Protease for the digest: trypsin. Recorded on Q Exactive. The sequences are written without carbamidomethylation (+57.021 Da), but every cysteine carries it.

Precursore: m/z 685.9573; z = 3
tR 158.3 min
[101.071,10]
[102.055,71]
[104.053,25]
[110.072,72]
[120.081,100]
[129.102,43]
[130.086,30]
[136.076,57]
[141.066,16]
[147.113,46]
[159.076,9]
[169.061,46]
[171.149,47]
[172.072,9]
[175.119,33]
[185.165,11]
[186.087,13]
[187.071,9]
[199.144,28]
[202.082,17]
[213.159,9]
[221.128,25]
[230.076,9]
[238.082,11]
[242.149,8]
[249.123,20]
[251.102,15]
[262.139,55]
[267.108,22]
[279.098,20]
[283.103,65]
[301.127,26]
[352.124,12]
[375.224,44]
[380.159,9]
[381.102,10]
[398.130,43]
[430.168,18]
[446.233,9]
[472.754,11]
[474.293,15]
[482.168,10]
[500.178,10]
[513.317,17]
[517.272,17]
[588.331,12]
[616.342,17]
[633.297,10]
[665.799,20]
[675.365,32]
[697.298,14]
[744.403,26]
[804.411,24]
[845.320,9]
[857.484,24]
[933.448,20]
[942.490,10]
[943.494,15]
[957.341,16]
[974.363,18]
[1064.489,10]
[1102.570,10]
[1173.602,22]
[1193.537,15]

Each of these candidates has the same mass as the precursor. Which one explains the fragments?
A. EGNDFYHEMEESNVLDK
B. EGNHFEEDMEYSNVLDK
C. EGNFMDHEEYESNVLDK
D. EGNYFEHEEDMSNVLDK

A
Matching the b and y ions to the spectrum gives 12 for A, 7 for B, 8 for C and 7 for D.

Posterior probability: 0.99
Peaks accounted for: 102.055 -> a(1) | 104.053 -> immonium M | 110.072 -> immonium H | 120.081 -> immonium F | 129.102 -> y(1)-H2O | 130.086 -> y(1)-NH3 | 136.076 -> immonium Y | 147.113 -> y(1) | 159.076 -> a(2) | 169.061 -> b(2)-H2O | 172.072 -> int. GN | 185.165 -> int. VL-CO | 187.071 -> b(2) | 202.082 -> int. SN | 213.159 -> int. VL | 230.076 -> int. ND | 262.139 -> y(2) | 267.108 -> int. HE | 283.103 -> b(3)-H2O | 301.127 -> int. YH | 375.224 -> y(3) | 398.130 -> b(4)-H2O | 430.168 -> int. YHE | 474.293 -> y(4) | 588.331 -> y(5) | 665.799 -> y(11)^2 | 675.365 -> y(6) | 804.411 -> y(7) | 845.320 -> b(7)-H2O | 933.448 -> y(8) | 974.363 -> b(8)-H2O | 1064.489 -> y(9) | 1193.537 -> y(10)
Probable co-eluting peptide: VVANMLQVAGVDR/2 at m/z 686.37, with 175.119 -> y(1) | 199.144 -> b(2) | 446.233 -> y(4) | 517.272 -> y(5) | 616.342 -> y(6) | 744.403 -> y(7) | 857.484 -> y(8) | 1102.570 -> y(10) | 1173.602 -> y(11)